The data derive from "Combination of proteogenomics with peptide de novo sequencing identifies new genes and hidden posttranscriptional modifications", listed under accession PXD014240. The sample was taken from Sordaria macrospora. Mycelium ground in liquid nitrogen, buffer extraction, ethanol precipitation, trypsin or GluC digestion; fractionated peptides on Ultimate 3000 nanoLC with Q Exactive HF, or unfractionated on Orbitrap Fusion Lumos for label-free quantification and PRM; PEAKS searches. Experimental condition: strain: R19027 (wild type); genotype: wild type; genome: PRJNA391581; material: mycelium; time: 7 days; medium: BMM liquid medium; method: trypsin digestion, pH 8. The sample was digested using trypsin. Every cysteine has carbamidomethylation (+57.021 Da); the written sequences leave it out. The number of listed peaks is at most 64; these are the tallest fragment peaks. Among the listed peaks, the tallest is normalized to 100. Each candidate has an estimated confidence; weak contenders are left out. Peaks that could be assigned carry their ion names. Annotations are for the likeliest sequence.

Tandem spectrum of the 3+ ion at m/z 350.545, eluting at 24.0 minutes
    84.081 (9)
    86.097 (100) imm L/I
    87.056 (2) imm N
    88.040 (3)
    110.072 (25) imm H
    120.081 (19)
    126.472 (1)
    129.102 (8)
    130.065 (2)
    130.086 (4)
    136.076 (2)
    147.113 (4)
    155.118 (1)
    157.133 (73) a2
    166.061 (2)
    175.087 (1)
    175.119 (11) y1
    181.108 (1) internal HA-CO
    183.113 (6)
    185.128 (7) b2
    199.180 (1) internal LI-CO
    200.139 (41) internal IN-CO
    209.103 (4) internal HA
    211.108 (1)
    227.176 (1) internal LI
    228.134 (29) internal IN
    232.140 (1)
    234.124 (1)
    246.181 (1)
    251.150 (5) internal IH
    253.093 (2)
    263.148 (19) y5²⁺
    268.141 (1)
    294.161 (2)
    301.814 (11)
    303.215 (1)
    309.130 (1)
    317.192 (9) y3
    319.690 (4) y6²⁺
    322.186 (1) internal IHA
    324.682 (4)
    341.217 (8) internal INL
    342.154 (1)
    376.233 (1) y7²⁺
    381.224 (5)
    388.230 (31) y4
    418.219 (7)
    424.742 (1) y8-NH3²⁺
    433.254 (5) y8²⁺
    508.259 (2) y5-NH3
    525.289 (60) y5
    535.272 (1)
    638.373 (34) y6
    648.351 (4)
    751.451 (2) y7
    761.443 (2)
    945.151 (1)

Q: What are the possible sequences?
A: AINLIHAAAR - very high, 99%

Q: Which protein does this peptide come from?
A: CN hydrolase domain-containing protein (SMACR_01874, A0A8S9A0F9), residues 28 to 37.

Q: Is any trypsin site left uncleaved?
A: Missed sites: 0.

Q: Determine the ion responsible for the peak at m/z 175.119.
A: For m/z 175.119, the assignment is y1: the last residue (R), charge 1+.